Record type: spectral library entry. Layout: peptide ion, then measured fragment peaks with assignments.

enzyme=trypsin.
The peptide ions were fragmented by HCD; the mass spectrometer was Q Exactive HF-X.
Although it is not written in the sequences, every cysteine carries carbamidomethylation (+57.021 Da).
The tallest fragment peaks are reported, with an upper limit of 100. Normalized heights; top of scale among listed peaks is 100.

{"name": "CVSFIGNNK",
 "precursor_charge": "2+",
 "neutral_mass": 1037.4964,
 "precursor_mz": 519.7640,
 "peak_list": [[120.083, 100, "imm F"], [232.115, 87, "a2"], [731.403, 48], [129.104, 38, "y1-H2O"], [779.416, 36, "y7"], [591.334, 31], [147.115, 29, "y1"], [260.201, 26], [203.106, 26], [136.078, 24], [201.126, 23], [130.088, 21, "y1-NH3"], [261.128, 21], [231.121, 21], [183.115, 19], [203.125, 19], [432.227, 19, "y4"], [155.120, 17], [490.258, 17], [260.110, 14, "b2"], [601.292, 13], [618.307, 12], [545.312, 12, "y5"], [265.122, 11], [807.412, 11], [133.045, 11, "a1"], [215.088, 10], [171.152, 10], [374.210, 9], [229.121, 9], [261.161, 9, "y2"], [226.122, 8], [102.057, 8], [141.104, 8], [244.098, 8], [347.143, 7, "b3"], [262.148, 7], [244.170, 7], [375.237, 7], [692.379, 7, "y6"], [559.359, 7], [746.455, 7], [110.073, 7], [101.073, 7], [185.095, 6], [169.099, 6], [366.206, 6], [839.383, 6], [242.154, 6], [211.111, 5], [835.436, 5], [329.132, 5, "b3-H2O"], [140.072, 5], [175.110, 5], [233.132, 5], [389.255, 5], [357.178, 5], [300.944, 5], [488.328, 5], [187.093, 5], [293.118, 4], [217.105, 4], [262.122, 4], [231.098, 4], [301.163, 4], [357.692, 4], [423.266, 4], [216.102, 4], [906.492, 4], [186.095, 4], [241.084, 4], [415.198, 4, "y4-NH3"], [103.056, 4], [242.188, 4], [762.392, 4, "y7-NH3"], [324.197, 4], [244.133, 4, "y2-NH3"], [213.090, 4], [575.295, 4], [729.424, 4], [938.451, 4], [243.151, 4, "y2-H2O"], [168.068, 4], [175.123, 4], [157.099, 4], [905.489, 4], [476.199, 4, "b4-H2O"], [226.085, 4], [509.267, 4], [804.437, 4], [199.074, 4], [875.503, 4], [735.886, 3], [418.271, 3], [104.054, 3], [616.363, 3], [235.110, 3], [860.450, 3], [296.172, 3], [472.218, 3]]}
Certainty: near certain, 99%

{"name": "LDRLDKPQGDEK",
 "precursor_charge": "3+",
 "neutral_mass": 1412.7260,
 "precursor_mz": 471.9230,
 "peak_list": [[569.805, 100, "b10^2"], [129.104, 74, "y1-H2O"], [258.149, 64, "y2-H2O"], [276.160, 61, "y2"], [136.064, 53], [152.059, 52], [613.342, 33, "b5"], [727.808, 33], [130.088, 33, "y1-NH3"], [147.115, 32, "y1"], [896.448, 29], [185.074, 29], [741.442, 28, "b6"], [110.073, 24], [337.165, 24, "y6^2"], [246.185, 23], [711.371, 23], [115.089, 22], [202.085, 21], [398.172, 20, "PQGD internal"], [276.125, 20], [311.663, 19], [300.932, 18], [643.335, 17], [247.615, 17], [200.106, 16], [233.617, 16], [466.248, 16, "precursor-NH3^3"], [673.326, 16, "y6"], [226.122, 15], [143.084, 15], [448.728, 14], [348.074, 13], [709.795, 13], [551.242, 13], [614.327, 12], [183.079, 12], [102.057, 11, "imm E"], [634.326, 11, "b11^2"], [561.290, 11, "b10-NH3^2"], [356.188, 11], [787.811, 11], [895.431, 10], [395.884, 10, "y10^3"], [212.106, 10], [534.268, 10], [500.256, 10, "DRLD internal"], [240.138, 9], [151.050, 9], [319.178, 9], [912.442, 9], [650.310, 8], [448.217, 8], [798.404, 8], [563.596, 8], [262.129, 8], [578.778, 8], [796.370, 8], [217.394, 7], [419.130, 7], [725.812, 7], [403.416, 7], [175.122, 7], [101.073, 7, "imm Q"], [235.122, 7], [325.660, 7], [503.770, 7], [447.236, 6], [662.334, 6], [454.241, 6], [559.241, 6, "y5-NH3"], [201.126, 6, "a2"], [576.271, 6, "y5"], [597.780, 6], [651.840, 6], [651.329, 5], [795.860, 5], [475.262, 5, "b8-NH3^2"], [542.076, 5], [455.744, 5], [330.064, 5], [364.908, 5], [195.114, 5], [610.317, 5], [382.680, 5], [533.816, 5], [655.784, 5], [600.005, 5], [385.226, 4, "b3"], [222.129, 4], [453.912, 4], [155.085, 4], [512.774, 4], [879.404, 4], [173.095, 4], [185.167, 4], [229.122, 4, "b2"]]}
Certainty: near certain, 99%

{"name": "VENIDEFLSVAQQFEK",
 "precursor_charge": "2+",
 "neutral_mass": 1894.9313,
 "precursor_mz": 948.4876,
 "peak_list": [[343.166, 100, "b3"], [936.492, 96, "y8"], [750.389, 66, "y6"], [1049.577, 63, "y9"], [1440.719, 55, "y12"], [229.122, 42, "b2"], [1196.648, 41, "y10"], [200.142, 32, "NI-CO internal"], [849.459, 29, "y7"], [679.351, 23, "y5"], [551.291, 23, "y4"], [228.138, 21, "NI internal"], [428.257, 21, "a4"], [201.126, 20, "a2"], [423.229, 20, "y3"], [1325.688, 19, "y11"], [147.115, 16, "y1"], [300.931, 15], [847.393, 14, "b7"], [1375.675, 13], [456.251, 13, "b4"], [244.096, 13, "EN internal"], [389.188, 12], [700.322, 12, "b6"], [474.211, 12], [571.279, 11, "b5"], [472.209, 11, "ENID internal"], [960.486, 10, "b8"], [407.198, 9], [318.149, 9], [1553.824, 9], [662.325, 9, "y5-NH3"], [392.150, 9, "DEF internal"], [830.375, 8, "b7-NH3"], [129.104, 8, "y1-H2O"], [136.077, 7], [1075.545, 7], [276.163, 7], [683.298, 7, "b6-NH3"], [533.280, 7, "y4-H2O"], [357.181, 7, "ENI internal"], [235.112, 7], [908.495, 7], [732.380, 7, "y6-H2O"], [619.281, 7], [411.229, 7], [661.341, 6, "y5-H2O"], [130.088, 6, "y1-NH3"], [120.083, 6, "imm F"], [534.264, 6, "y4-NH3"], [336.159, 6], [207.116, 6], [245.080, 6, "DE internal"], [505.235, 6, "IDEF internal"], [375.228, 6], [601.256, 6], [455.183, 6], [1307.667, 6], [1074.538, 6], [939.472, 6], [258.148, 5, "y2-H2O"], [1261.622, 5], [733.359, 5, "y6-NH3"], [673.319, 5], [358.170, 5], [1488.748, 5], [262.142, 5], [1374.653, 5], [457.248, 5], [1667.832, 5], [718.361, 5], [474.295, 5], [587.238, 5], [339.170, 5, "ENI-H2O internal"], [454.200, 5], [554.254, 5, "b5-NH3"], [212.106, 5], [1039.541, 5], [1554.782, 5], [919.462, 4, "y8-NH3"], [584.234, 4], [832.440, 4], [185.167, 4], [1422.692, 4], [173.094, 4], [715.342, 4], [187.147, 4], [802.380, 4], [445.215, 4], [183.115, 4], [620.266, 4], [175.121, 4], [586.284, 4], [796.412, 4], [328.166, 4, "AQQ internal"], [101.073, 4, "imm Q"], [602.252, 4], [473.206, 4], [1260.626, 4], [861.403, 4]]}
Certainty: near certain, 99%

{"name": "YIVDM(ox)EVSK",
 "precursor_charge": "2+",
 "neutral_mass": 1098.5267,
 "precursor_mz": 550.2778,
 "peak_list": [[249.163, 100, "a2"], [136.078, 83, "imm Y"], [823.398, 56, "y7"], [759.399, 31, "y7-CH4SO"], [277.158, 24, "b2"], [175.122, 16], [724.326, 16, "y6"], [533.261, 13], [129.104, 13, "y1-H2O"], [234.148, 9, "y2"], [491.188, 9, "VDM(ox)E internal"], [609.303, 8, "y5"], [147.115, 7, "y1"], [110.073, 7], [660.330, 6, "y6-CH4SO"], [936.480, 6, "y8"], [532.270, 6], [173.131, 5], [462.257, 5, "y4"], [333.217, 5, "y3"], [386.192, 5], [130.088, 5, "y1-NH3"], [758.398, 4], [185.167, 4], [545.303, 4, "y5-CH4SO"], [590.255, 3], [201.127, 3], [392.118, 3, "DM(ox)E internal"], [120.083, 3], [204.139, 3], [872.488, 3, "y8-CH4SO"], [119.051, 3], [437.257, 3], [376.163, 3], [362.142, 3, "VDM(ox) internal"], [128.109, 3], [443.719, 3], [705.381, 3], [155.083, 2], [262.145, 2], [143.119, 2], [245.132, 2], [490.256, 2], [300.921, 2], [251.154, 2], [517.255, 2], [526.258, 2], [757.391, 2], [306.162, 2], [277.089, 2, "M(ox)E internal"], [427.188, 2], [463.190, 2, "M(ox)EVS internal"], [750.333, 2], [851.381, 2], [805.386, 2, "y7-H2O"], [562.262, 2], [217.137, 2], [649.290, 2], [693.376, 2], [324.171, 2], [389.186, 2], [587.330, 2], [186.127, 2], [216.139, 2, "y2-H2O"], [910.444, 2], [171.115, 2], [333.161, 2], [543.322, 2], [189.090, 2], [187.111, 2, "VS internal"], [455.723, 2], [407.234, 2], [102.057, 2, "imm E"], [213.090, 1], [185.095, 1], [696.352, 1], [183.152, 1], [217.085, 1], [104.055, 1, "imm M"], [794.393, 1], [503.258, 1], [825.383, 1], [507.273, 1], [650.371, 1], [263.073, 1, "DM(ox) internal"], [228.137, 1], [516.236, 1], [999.486, 1], [215.142, 1], [868.430, 1], [412.201, 1, "y7^2"], [486.271, 1], [231.101, 1], [694.359, 1], [300.962, 1], [113.073, 1], [214.122, 1], [215.105, 1, "VD internal"], [101.073, 1], [197.132, 1]]}
Certainty: near certain, 99%

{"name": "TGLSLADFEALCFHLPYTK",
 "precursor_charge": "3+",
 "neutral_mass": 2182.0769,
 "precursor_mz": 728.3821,
 "peak_list": [[839.547, 100], [719.936, 54], [508.284, 45, "y4"], [1229.738, 44], [200.142, 31], [856.423, 24, "y14^2"], [601.307, 21], [628.315, 21], [159.079, 20, "b2"], [680.383, 19], [278.118, 18], [1065.532, 18, "y8"], [272.164, 18, "b3"], [341.187, 17, "b4-H2O"], [201.126, 17], [1066.667, 17], [228.138, 16], [173.131, 14], [956.483, 14, "y16^2"], [120.083, 13, "imm F"], [183.116, 13], [129.104, 13, "y1-H2O"], [488.221, 13], [133.088, 12], [136.078, 12, "imm Y"], [1023.514, 11], [147.116, 10, "y1"], [952.640, 10], [966.418, 10], [248.164, 10, "y2"], [215.142, 10], [1178.624, 10, "y9"], [820.907, 9, "y13^2"], [1249.657, 9, "y10"], [300.954, 9], [441.204, 9], [243.138, 9], [175.122, 8], [533.307, 8], [391.203, 8], [359.197, 8, "b4"], [621.371, 8, "y5"], [763.386, 8, "y12^2"], [169.136, 8], [912.962, 7, "y15^2"], [894.477, 7], [210.127, 7], [199.184, 7], [146.995, 7], [182.131, 7], [758.424, 7, "y6"], [323.176, 6], [463.190, 6, "ADFE internal"], [472.281, 6, "b5"], [460.223, 6], [446.280, 6], [143.120, 6], [905.492, 6, "y7"], [971.575, 6], [131.084, 5, "a2"], [374.175, 5], [454.270, 5, "b5-H2O"], [258.148, 5, "GLS internal"], [600.319, 5], [197.131, 5], [1204.549, 5], [134.995, 5], [227.143, 5], [420.277, 5], [711.414, 5], [858.509, 5], [104.055, 5], [618.332, 5], [227.179, 5], [443.196, 5], [254.153, 5, "b3-H2O"], [1230.725, 4], [235.111, 4], [487.236, 4], [835.377, 4], [300.160, 4, "LAD internal"], [1219.641, 4], [1158.558, 4], [779.458, 4], [419.242, 4], [742.375, 4], [277.122, 4], [629.413, 4], [1378.701, 4, "y11"], [610.330, 4], [500.360, 4], [159.093, 4], [426.277, 4], [171.115, 4], [419.312, 4], [387.193, 4, "SLAD internal"], [1170.712, 4], [1404.680, 4], [671.339, 4], [689.852, 3, "y11^2"]]}
Certainty: very likely, 90%

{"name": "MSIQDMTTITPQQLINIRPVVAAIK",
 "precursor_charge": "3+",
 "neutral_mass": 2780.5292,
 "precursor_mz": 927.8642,
 "peak_list": [[881.053, 100, "y16^2"], [830.529, 93, "y15^2"], [1038.645, 55, "y19^2"], [988.123, 49, "y18^2"], [937.598, 39, "y17^2"], [1161.686, 35, "y21^2"], [314.158, 31, "b3-H2O"], [242.153, 26, "IQ internal"], [1104.168, 25, "y20^2"], [219.083, 20, "b2"], [575.259, 19, "b5"], [244.096, 16, "QD internal"], [357.182, 15, "IQD internal"], [1660.054, 15, "y15"], [200.143, 13, "IN-CO internal"], [1053.483, 12], [147.115, 12, "y1"], [557.245, 11, "b5-H2O"], [1225.718, 10, "y22^2"], [228.137, 10, "IN internal"], [260.200, 10, "y2"], [460.228, 9, "b4"], [1080.714, 9, "y10"], [129.104, 8, "y1-H2O"], [201.073, 8, "b2-H2O"], [101.073, 8, "imm Q"], [811.473, 8], [332.167, 8, "b3"], [329.187, 8, "SIQ internal"], [1217.198, 8, "y22-NH3^2"], [700.930, 7], [201.127, 7, "SI internal"], [1195.636, 7], [415.188, 7], [444.215, 7, "SIQD internal"], [349.196, 7], [215.143, 7, "TI internal"], [1193.802, 7, "y11"], [131.120, 6], [104.055, 6, "imm M"], [300.926, 6], [299.211, 6], [1152.537, 6], [630.299, 6], [697.472, 6, "y7"], [726.331, 6], [375.138, 6, "QDM internal"], [402.277, 6, "y4"], [1052.477, 6], [853.578, 6, "y8"], [789.339, 6, "b7-H2O"], [130.088, 6, "y1-NH3"], [598.268, 6], [872.367, 6], [173.131, 5, "SI-CO internal"], [1008.502, 5], [859.038, 5], [890.388, 5, "b8-H2O"], [1064.563, 5], [706.297, 5, "b6"], [613.267, 5], [1082.546, 5], [1153.577, 5], [191.088, 5, "a2"], [785.406, 5], [631.291, 5], [571.289, 5], [544.255, 5], [1198.612, 5], [1380.714, 5], [1063.561, 5], [435.207, 5], [1306.854, 5], [1153.171, 5, "y21-NH3^2"], [331.238, 5, "y3"], [839.420, 5], [1224.599, 5], [1030.136, 5, "y19-NH3^2"], [354.182, 5, "PQQ internal"], [431.164, 5], [120.083, 5], [1003.475, 5, "b9-H2O"], [426.203, 5], [672.323, 4], [225.127, 4], [884.479, 4], [1194.641, 4], [970.494, 4], [658.294, 4], [214.121, 4], [230.081, 4], [649.302, 4], [995.532, 4], [604.280, 4], [542.201, 4], [341.223, 4, "LIN internal"], [187.147, 4, "TI-CO internal"], [226.122, 4, "PQ internal"], [751.455, 4], [133.088, 4]]}
Certainty: near certain, 99%